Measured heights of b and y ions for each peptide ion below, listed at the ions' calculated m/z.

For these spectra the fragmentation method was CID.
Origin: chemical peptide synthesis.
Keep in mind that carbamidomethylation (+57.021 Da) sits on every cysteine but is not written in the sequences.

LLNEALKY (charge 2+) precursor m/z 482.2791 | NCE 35
182.081  330 <y1>
227.175  280 <b2>
310.176  230 <y2>
341.218  60 <b3>
369.195  50 <y6++>
391.742  160 <b7++>
423.260  100 <y3>
425.737  40 <y7++>
470.261  70 <b4>
494.297  120 <y4>
541.298  100 <b5>
623.340  110 <y5>
654.382  330 <b6>
737.383  1000 <y6>
782.477  410 <b7>
850.467  70 <y7>

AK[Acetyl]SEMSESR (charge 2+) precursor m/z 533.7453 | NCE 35
242.150  340 <b2>
262.151  70 <y2>
329.182  100 <b3>
391.194  50 <y3>
458.225  40 <b4>
478.226  150 <y4>
498.227  100 <y8++>
589.265  40 <b5>
609.266  140 <y5>
676.297  10 <b6>
738.309  170 <y6>
805.340  20 <b7>
825.341  1000 <y7>

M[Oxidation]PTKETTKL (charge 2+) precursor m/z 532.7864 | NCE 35
245.095  180 <b2>
260.197  70 <y2>
346.143  20 <b3>
361.245  40 <y3>
403.192  20 <b7++>
410.742  100 <y7++>
459.269  50 <y8++>
462.292  80 <y4>
467.239  1000 <b8++>
474.238  30 <b4>
591.335  70 <y5>
603.281  50 <b5>
704.328  30 <b6>
719.430  100 <y6>
805.376  140 <b7>
820.477  120 <y7>
917.530  40 <y8>
933.471  20 <b8>

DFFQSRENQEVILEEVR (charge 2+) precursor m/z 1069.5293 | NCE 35
403.230  20 <y3>
532.273  10 <y4>
645.357  40 <y5>
758.441  40 <y6>
781.363  20 <b6>
800.918  20 <y13++>
857.509  80 <y7>
910.405  20 <b7>
938.482  30 <y15++>
986.552  30 <y8>
1012.016  1000 <y16++>
1024.448  20 <b8>
1114.610  20 <y9>
1152.507  10 <b9>
1228.653  50 <y10>
1281.549  60 <b10>
1357.696  50 <y11>
1380.618  40 <b11>
1493.702  40 <b12>
1606.786  20 <b13>
1735.829  40 <b14>
1864.871  70 <b15>
1963.940  20 <b16>